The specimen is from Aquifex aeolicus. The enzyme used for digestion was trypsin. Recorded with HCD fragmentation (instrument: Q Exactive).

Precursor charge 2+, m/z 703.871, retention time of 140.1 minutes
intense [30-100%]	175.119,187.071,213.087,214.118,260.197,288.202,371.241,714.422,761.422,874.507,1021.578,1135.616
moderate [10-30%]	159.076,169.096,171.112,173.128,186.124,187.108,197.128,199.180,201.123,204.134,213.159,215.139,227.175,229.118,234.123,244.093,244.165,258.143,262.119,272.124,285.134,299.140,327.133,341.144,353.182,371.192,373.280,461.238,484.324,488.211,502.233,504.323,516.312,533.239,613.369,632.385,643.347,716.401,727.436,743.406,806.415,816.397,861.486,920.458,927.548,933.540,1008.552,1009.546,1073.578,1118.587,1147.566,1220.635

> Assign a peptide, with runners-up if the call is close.
GDVNFLEQMLLK
Conf.: 99%

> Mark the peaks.
260.197 y2, 373.280 y3, 504.323 y4, 632.385 y5, 761.422 y6, 874.507 y7, 1021.578 y8, 1135.616 y9, 272.124 b3, 533.239 b5, 743.406 y6-H2O, 1118.587 y9-NH3, 353.182 internal LEQ-H2O, 371.192 internal LEQ, 502.233 internal LEQM

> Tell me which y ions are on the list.
y2, y3, y4, y5, y6, y7, y8 and y9.

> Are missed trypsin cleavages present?
None.

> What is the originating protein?
Uncharacterized protein aq_058 (aq_058, O66470), residues 2 to 13.

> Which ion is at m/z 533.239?
The annotation at m/z 533.239 is b5, which stands for the first 5 residues (GDVNF), charge 1+.